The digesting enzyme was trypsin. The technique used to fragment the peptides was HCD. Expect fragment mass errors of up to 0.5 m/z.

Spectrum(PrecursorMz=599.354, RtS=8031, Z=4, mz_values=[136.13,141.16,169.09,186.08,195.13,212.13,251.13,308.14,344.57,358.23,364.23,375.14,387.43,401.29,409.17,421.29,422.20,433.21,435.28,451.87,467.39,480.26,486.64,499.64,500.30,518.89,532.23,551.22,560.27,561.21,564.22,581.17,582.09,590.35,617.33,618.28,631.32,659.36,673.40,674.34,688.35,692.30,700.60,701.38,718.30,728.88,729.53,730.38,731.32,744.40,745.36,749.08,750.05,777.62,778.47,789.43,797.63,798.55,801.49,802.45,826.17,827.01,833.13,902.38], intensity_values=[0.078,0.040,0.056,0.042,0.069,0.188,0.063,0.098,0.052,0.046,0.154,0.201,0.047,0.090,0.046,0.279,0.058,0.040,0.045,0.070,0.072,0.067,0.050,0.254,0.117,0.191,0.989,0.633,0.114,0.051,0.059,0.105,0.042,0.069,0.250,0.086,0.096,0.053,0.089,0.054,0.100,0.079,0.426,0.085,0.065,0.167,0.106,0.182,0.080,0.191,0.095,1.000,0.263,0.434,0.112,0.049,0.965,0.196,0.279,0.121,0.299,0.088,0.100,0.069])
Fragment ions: nothing assigned
Rank 1: unknown
Measured neutral mass: 2393.387 Da